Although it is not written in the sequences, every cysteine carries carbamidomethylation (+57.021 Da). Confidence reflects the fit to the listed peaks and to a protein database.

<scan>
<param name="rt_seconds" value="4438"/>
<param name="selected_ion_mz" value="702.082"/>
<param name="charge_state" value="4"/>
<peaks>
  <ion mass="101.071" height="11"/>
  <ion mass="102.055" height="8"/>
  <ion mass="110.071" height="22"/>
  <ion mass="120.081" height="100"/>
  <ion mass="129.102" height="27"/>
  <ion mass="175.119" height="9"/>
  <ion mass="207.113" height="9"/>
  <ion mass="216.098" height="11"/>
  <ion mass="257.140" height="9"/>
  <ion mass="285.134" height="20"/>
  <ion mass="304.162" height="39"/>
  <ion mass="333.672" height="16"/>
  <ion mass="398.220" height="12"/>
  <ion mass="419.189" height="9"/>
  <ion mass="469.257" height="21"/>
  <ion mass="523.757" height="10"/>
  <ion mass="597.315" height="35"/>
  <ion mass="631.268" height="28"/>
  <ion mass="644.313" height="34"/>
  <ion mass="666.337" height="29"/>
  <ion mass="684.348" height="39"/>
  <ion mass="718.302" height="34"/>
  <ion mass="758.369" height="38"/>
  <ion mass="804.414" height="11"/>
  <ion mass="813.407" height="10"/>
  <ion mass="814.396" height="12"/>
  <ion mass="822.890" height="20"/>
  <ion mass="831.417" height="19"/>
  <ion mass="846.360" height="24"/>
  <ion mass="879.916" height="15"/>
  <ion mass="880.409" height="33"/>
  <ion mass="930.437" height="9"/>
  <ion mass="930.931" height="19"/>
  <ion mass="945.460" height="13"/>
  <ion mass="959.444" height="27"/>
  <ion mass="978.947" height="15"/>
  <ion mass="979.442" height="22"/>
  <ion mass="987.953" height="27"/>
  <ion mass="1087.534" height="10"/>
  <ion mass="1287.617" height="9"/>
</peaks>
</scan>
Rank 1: HFLAQSFNTN[+0.9840]EDIAEKLQSPDDER
ID confidence: 0.90
Other contenders: HFLAQSFNTNEDIAEKLQSPDDER picked at isotope +1 (confidence 0.10)
The extra dalton could be deamidation or an isotope peak.
Share of listed intensity explained: 92%; Bond coverage: 19 of 23; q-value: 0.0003; Observed mass: 2804.299 Da; Stretches of unproven order: H1-F2, D12-I13, A14-E15, P20-D21
Fragment matches (first sequence):
- 101.07: immonium Q
- 102.06: immonium E
- 110.07: immonium H
- 120.08: immonium F
- 175.12: y1
- 216.10: int. QS
- 257.14: a2
- 285.13: b2
- 304.16: y2
- 333.67: b6-H2O²⁺
- 398.22: b3
- 419.19: y3
- 469.26: b4
- 523.76: b9²⁺
- 597.32: b5
- 631.27: y5
- 644.31: y11²⁺
- 666.34: b6-H2O
- 684.35: b6
- 718.30: y6
- 758.37: y13²⁺
- 813.41: b7-H2O
- 814.40: b7-NH3
- 822.89: y14²⁺
- 831.42: b7
- 846.36: y7
- 880.41: y15²⁺
- 930.93: y16²⁺
- 945.46: b8
- 959.44: y8
- 978.95: y17-H2O²⁺
- 979.44: y17-NH3²⁺
- 987.95: y17²⁺
- 1087.53: y9
- 1287.62: y11

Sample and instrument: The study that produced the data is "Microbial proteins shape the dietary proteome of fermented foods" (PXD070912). Recorded for this sample: material: tempeh; extract: SDS lysate, S-Trap tryptic peptides. Cleavage enzyme: trypsin. Tandem mass spectra were obtained on Orbitrap Exploris 480 by means of HCD fragmentation.